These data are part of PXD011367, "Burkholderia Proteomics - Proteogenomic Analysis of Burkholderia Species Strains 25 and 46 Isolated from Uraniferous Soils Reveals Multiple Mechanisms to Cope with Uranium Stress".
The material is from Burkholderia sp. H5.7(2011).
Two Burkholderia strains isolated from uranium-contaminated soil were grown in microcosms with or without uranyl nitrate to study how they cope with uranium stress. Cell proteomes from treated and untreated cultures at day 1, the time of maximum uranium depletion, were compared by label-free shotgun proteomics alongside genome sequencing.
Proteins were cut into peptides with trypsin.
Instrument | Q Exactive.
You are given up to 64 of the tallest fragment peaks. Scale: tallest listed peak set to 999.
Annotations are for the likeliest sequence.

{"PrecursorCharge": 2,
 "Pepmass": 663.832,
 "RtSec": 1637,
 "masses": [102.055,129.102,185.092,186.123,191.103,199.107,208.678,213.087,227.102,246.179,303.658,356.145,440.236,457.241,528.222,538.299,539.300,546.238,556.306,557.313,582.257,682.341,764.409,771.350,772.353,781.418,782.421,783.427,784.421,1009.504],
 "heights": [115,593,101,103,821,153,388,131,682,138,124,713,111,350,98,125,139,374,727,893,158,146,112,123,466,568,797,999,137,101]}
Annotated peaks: 191.10 is y2 +TA, 546.24 is y5 +PEE, 771.35 is y8 +PGA, 457.24 is b5, 556.31 is b6 +V, 781.42 is b9 +PGA, 528.22 is y5-H2O, 538.30 is b6-H2O, 129.10 is a2, 356.15 is internal PEE, 102.06 is imm. E
Possible sequences: {"VGDGKVPGAPEETA": "90%"}
Mods: none | Chemical formula: C56H91N15O22 | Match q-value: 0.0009 | Protein: Medium/long-chain acyl-CoA thioesterase YigI (BW685_06155, A0A1R1JHA3) | Protein positions: 134-147 | Precursor neutral mass: 1325.649 Da